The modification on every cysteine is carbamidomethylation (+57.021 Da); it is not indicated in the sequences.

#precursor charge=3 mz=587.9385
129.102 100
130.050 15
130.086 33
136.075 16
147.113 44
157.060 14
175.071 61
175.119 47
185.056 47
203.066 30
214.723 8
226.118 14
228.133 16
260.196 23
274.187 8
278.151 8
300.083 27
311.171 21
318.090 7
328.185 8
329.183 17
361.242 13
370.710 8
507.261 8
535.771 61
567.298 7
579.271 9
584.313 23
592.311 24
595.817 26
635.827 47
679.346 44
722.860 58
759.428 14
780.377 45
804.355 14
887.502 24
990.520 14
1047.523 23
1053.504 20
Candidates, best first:
1. DSDSSSLGSGERPSPQR | confident
Precursor mass error: +0.6 ppm
Explained intensity: 55%
Backbone bonds with an ion: 10 of 16
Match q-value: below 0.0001
From protein: PDZ domain-containing protein (DPMN_000732, A0A9D4MK47)
Precursor neutral mass: 1760.794 Da
Order not fixed by the main ion series: D1-S2, S9-E11, P13-Q16
Peak identities: 175.119: y1, 584.313: y5, 370.710: y6^2, 507.261: y9^2, 535.771: y10^2, 592.311: y11^2, 635.827: y12^2, 679.346: y13^2, 722.860: y14^2, 780.377: y15^2, 203.066: b2, 318.090: b3, 1053.504: y10-NH3, 185.056: b2-H2O, 300.083: b3-H2O, 175.071: a2, 226.118: int PQ

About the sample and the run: Taxonomy: Dreissena polymorpha. The proteins underwent trypsin digestion. Spectrometer: Q Exactive.